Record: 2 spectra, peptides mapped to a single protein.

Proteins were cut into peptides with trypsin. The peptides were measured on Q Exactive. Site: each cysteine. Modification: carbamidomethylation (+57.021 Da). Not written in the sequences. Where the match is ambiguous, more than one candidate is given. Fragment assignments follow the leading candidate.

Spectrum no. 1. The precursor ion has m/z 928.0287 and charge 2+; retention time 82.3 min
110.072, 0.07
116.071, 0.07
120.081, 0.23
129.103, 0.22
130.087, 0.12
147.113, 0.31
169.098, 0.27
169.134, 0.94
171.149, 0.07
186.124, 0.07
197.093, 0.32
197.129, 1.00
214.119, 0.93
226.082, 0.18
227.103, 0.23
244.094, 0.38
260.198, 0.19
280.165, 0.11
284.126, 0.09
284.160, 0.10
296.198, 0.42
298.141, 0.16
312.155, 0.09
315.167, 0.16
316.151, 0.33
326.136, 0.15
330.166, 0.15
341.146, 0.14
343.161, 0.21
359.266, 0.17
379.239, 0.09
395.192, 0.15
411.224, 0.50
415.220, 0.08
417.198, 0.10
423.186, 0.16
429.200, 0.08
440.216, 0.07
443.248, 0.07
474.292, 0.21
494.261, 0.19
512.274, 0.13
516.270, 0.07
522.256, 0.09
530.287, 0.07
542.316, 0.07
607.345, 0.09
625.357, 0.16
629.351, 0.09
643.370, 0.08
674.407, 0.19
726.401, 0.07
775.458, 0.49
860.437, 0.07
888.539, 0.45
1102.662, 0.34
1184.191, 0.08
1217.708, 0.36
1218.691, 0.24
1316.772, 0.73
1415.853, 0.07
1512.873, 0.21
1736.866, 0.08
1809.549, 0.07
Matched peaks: int PV = 197.13, int PV-CO = 169.13, b2 = 214.12, y12 = 1316.77, int PVVD = 411.22, y7 = 775.46, y8 = 888.54, int PVV = 296.20, int NE = 244.09, y11 = 1217.71, y10 = 1102.66, int VDT = 316.15, b2-NH3 = 197.09, y1 = 147.11, int EP = 227.10, y1-H2O = 129.10, y4 = 474.29, y14 = 1512.87, b3 = 343.16, y6 = 674.41, y2 = 260.20, int NE-H2O = 226.08, y3 = 359.27, b4-NH3 = 423.19, int VDT-H2O = 298.14, int PVVDTL = 625.36, a3 = 315.17, int DTL = 330.17, b3-NH3 = 326.14, int NEP = 341.15, int PVVDT = 512.27, y1-NH3 = 130.09, int TSLD = 417.20, int DTL-H2O = 312.16, b5-NH3 = 522.26, int VVDT = 415.22, int DTLL = 443.25, y13 = 1415.85, b4 = 440.22, a2 = 186.12
Leading candidate: VNEPVVDTLLTSLDVIK (99%)

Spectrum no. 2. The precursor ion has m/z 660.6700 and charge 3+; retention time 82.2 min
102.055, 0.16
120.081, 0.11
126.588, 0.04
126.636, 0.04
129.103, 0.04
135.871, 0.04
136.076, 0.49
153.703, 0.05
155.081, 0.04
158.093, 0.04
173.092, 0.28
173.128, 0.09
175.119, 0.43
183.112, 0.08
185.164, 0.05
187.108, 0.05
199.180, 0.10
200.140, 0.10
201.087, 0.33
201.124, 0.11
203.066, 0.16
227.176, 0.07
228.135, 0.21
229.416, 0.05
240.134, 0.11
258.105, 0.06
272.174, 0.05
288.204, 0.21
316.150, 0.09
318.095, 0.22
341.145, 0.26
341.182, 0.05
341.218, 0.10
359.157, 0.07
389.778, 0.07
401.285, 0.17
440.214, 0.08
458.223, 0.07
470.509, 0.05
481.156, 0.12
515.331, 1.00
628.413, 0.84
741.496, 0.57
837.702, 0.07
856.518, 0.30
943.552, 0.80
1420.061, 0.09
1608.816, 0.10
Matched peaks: y4 = 515.33, y5 = 628.41, y8 = 943.55, y6 = 741.50, immonium Y = 136.08, y1 = 175.12, b2 = 201.09, y7 = 856.52, a2 = 173.09, b4-H2O = 341.15, int SDD = 318.10, int LN = 228.14, y2 = 288.20, y3 = 401.29, immonium E = 102.06, int SD = 203.07, int YSDD = 481.16, int TV = 201.12, int LLN = 341.22, int LL-CO = 199.18, int LN-CO = 200.14, int SDL = 316.15, int TV-CO = 173.13, b5-H2O = 440.21, int TV-H2O = 183.11, b4 = 359.16, int LL = 227.18, b5 = 458.22, b3 = 258.11, int VS = 187.11, y1-NH3 = 158.09
Leading candidate: AEGTVYSDDVSDLLNLIR (99%)

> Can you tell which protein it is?
Chemotaxis protein CheA (cheA, A0A0B7GWL2, Treponema phagedenis).

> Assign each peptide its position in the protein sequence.
VNEPVVDTLLTSLDVIK (87-103), AEGTVYSDDVSDLLNLIR (110-127).

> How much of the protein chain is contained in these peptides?
In residues: 35 of 789, or 4%.